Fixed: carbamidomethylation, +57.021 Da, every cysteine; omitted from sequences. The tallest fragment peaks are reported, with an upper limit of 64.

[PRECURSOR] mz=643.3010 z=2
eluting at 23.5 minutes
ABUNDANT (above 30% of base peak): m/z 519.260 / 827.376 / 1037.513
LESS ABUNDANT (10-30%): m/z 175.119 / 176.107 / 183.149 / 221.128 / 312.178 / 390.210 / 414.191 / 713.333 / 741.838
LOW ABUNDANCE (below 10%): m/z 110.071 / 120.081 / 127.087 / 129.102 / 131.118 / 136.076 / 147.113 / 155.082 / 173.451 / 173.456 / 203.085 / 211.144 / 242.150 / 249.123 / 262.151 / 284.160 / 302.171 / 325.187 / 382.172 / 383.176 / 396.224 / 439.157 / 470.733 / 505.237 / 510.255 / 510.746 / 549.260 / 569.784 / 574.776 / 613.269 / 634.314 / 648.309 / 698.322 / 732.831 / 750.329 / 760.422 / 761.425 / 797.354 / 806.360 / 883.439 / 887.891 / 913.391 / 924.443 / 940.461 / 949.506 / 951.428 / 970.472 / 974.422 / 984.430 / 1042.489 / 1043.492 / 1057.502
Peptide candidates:
1. TSLAYHEGDHR [99%]
Chemical formula: C54H80N18O19; Calculated mass: 1284.5847 Da; Intensity explained: 15%; Backbone bonds with an ion: 7 of 10; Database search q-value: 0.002; Source protein: TonB-dependent receptor (SMUL_2852, A0AA86APL6); Protein positions: 559-569; Taxon: Sulfurospirillum multivorans; Observed mass: 1284.587 Da; Cleavage: one end was not made by the enzyme; Residues whose order the peaks leave open: T1-S2, E7-D9
Peak labels: imm H (110.071), imm Y (136.076), y1 (175.119), b3-H2O (284.160), b3 (302.171), y2 (312.178), y9++ (549.260), y5 (613.269), y6 (750.329), y7 (913.391), b9 (974.422), y8 (984.430)

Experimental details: The study's record names Sulfurospirillum multivorans and Sulfurospirillum cavolei NBRC 109482. The digest was prepared with trypsin. Note that the data were acquired on Orbitrap Fusion with HCD fragmentation.